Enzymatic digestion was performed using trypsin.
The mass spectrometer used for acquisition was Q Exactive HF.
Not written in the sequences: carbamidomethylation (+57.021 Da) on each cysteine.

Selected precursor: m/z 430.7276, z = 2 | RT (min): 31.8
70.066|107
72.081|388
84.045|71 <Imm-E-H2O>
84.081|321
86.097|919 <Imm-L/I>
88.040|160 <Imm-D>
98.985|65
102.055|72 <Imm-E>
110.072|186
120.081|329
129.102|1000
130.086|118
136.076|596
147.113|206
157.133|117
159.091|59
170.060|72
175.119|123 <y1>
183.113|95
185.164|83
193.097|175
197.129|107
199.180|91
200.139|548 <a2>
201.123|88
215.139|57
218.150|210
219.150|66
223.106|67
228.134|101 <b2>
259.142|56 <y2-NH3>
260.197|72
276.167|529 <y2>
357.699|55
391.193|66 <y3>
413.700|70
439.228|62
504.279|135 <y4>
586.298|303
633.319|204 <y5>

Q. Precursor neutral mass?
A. In daltons, 859.441, from (m/z − 1.00728) × 2.

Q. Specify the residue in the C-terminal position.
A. Arginine, written R.

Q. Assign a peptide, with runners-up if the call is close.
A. NLELDTR - almost certain

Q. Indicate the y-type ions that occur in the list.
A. y1, y2, y3, y4 and y5.

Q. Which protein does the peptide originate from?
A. Uncharacterized protein (A0A7M6W8J7), residues 637 to 643.